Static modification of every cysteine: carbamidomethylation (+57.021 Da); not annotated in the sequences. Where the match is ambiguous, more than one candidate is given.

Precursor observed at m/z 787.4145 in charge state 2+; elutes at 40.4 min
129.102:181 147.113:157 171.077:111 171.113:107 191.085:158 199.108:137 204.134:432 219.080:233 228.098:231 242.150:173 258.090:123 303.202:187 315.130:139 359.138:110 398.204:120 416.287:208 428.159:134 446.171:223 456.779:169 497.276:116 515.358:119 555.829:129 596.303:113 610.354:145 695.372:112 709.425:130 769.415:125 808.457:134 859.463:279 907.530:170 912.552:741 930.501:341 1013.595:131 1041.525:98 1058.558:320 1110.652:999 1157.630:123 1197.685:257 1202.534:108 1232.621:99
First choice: MSGTSPTPSNVVLVGK [secure]
Formula: C67H116N18O23S; Share of listed intensity explained: 64%; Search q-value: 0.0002; Neutral mass: 1572.814 Da
Assignments: 129.102 y1-H2O+; 147.113 y1+; 171.113 internal PT-CO; 191.085 a2+; 199.108 internal PT; 204.134 y2+; 219.080 b2+; 258.090 b3-H2O+; 303.202 y3+; 359.138 b4-H2O+; 398.204 internal PSNV; 416.287 y4+; 446.171 b5-H2O+; 456.779 y9++; 515.358 y5+; 555.829 y11++; 596.303 internal PTPSNV; 610.354 internal PSNVVL; 912.552 y9+; 1013.595 y10+; 1110.652 y11+; 1197.685 y12+
Apparently also in the isolation window: ISSEVQAGNLVEATR, 2+, precursor 787.41. Ions: 859.463 y8+; 930.501 y9+; 1058.558 y10+; 1157.630 y11+

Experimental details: The protein sample was treated with trypsin for digestion. Note that the data were acquired on Orbitrap Exploris 480 with HCD fragmentation.